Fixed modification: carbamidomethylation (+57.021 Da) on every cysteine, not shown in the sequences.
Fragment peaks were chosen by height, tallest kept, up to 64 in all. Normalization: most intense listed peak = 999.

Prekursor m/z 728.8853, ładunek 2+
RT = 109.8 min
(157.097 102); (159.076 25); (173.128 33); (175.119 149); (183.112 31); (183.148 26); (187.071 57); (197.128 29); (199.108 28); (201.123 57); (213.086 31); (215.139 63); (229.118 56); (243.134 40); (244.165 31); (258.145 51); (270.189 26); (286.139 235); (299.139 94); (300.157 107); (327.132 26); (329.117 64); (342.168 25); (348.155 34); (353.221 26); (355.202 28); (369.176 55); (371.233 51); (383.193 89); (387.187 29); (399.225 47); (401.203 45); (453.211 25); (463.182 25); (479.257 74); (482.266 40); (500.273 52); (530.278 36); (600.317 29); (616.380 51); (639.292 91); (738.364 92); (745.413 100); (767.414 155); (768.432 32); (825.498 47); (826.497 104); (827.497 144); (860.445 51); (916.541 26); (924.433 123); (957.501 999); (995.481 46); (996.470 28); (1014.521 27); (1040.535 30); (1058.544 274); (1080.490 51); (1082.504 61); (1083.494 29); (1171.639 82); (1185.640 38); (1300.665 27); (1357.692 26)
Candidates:
1. VGELTPDELNTLR	0.99
Mods: none
Molecular formula: C62H105N17O23
Calculated monoisotopic mass: 1455.7569 Da
Share of listed intensity explained: 60%
Bond coverage: 9 of 12
Source protein: Small ribosomal subunit protein uS13 (rpsM, O66486)
Protein's organism: Aquifex aeolicus
Precursor neutral mass: 1455.756 Da
Fragment assignments:
957.501	y8
1058.544	y9
286.139	b3
175.119	y1
300.157	int(GEL)
157.097	b2
745.413	y6
1171.639	y10
479.257	y8^2+
215.139	int(LT)
187.071	int(GE)
500.273	b5
860.445	y7
616.380	y5
371.233	y3-H2O
258.145	a3
399.225	b4
401.203	int(GELT)
482.266	b5-H2O
243.134	int(EL)
213.086	int(PD)
1040.535	y9-H2O
197.128	int(LT-H2O)
199.108	int(TP)
1300.665	y11
1357.692	y12
159.076	int(GE-CO)

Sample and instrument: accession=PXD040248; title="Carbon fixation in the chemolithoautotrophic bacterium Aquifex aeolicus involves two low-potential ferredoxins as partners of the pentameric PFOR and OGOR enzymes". In terms of species, the sample is from Aquifex aeolicus. Recorded for this sample: strain: VF5; material: cells; medium: SME mineral medium with thiosulfate under H2/CO2; time: late exponential phase; extract: total protein extract (5% SDS), S-Trap digestion. Proteins were digested with trypsin. MS2 spectra: HCD, acquired on Q Exactive.